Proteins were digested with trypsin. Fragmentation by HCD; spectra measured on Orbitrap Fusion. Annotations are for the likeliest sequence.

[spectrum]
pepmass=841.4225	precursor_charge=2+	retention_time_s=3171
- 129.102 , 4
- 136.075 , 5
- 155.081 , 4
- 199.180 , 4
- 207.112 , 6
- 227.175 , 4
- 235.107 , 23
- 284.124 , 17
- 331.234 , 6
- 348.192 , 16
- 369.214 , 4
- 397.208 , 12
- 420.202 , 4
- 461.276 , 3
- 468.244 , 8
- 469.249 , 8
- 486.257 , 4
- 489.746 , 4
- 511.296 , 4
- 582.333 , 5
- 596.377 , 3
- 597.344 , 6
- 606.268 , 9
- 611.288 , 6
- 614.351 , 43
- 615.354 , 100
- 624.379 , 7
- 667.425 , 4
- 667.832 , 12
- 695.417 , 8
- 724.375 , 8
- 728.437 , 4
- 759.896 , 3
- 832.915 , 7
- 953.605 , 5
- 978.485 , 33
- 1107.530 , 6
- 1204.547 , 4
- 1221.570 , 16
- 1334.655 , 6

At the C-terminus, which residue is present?
Arginine [R].

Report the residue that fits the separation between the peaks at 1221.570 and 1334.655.
Observed difference: 113.085. Matching residue: leucine or isoleucine (L/I). Residue mass: 113.084.

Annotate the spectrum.
420.202 → y3 +MNR
606.268 → y5 +GE
978.485 → y8 +PFK
489.746 → y8++
1107.530 → y9 +E
1221.570 → y10 +N
611.288 → y10++
1334.655 → y11 +L
667.832 → y11++
724.375 → y12++ +I
759.896 → y13++ +A
235.107 → b2 +YA
348.192 → b3 +I
461.276 → b4 +L
1204.547 → y10-NH3
207.112 → a2
832.915 → prec-NH3++
136.075 → imm(Y)

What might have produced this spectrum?
YAILNEPFKGEMNR, 99%

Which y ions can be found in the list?
y3, y5, y8, y9, y10, y11, y12 and y13.

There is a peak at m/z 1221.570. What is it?
m/z: 1221.570 | Ion: y10 | Description: the last 10 residues (NEPFKGEMNR), charge 1+